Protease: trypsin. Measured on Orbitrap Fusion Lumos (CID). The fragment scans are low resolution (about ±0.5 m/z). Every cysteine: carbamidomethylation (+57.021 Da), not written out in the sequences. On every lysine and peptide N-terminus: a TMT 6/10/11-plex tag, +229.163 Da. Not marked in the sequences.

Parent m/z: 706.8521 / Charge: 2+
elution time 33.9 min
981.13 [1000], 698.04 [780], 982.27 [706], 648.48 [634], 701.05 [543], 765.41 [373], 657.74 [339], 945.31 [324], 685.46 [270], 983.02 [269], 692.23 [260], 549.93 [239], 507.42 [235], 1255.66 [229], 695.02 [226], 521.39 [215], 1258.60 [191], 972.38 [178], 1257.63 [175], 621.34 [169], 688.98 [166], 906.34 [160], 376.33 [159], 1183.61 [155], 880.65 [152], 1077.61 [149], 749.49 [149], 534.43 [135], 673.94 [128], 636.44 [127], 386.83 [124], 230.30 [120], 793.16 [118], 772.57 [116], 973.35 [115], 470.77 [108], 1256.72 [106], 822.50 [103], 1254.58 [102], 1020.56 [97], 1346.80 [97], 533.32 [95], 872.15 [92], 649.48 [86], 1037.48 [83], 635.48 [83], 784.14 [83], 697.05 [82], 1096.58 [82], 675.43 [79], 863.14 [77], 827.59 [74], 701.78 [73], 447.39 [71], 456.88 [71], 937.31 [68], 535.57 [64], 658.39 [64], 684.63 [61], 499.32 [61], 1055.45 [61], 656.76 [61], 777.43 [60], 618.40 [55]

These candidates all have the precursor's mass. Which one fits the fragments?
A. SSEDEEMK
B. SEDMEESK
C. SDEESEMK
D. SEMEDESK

Option: A; peptide: SSEDEEMK.

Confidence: 99%
Identified fragments:
507.42	y2 +MK
636.44	y3 +E
765.41	y4 +E
880.65	y5 +D
1096.58	y7 +SE
533.32	b3 +SSE
648.48	b4 +D
777.43	b5 +E
906.34	b6 +E
1037.48	b7 +M
618.40	y3-H2O
376.33	y1 or a2
698.04	prec-H2O(2+)
649.48	b4 13C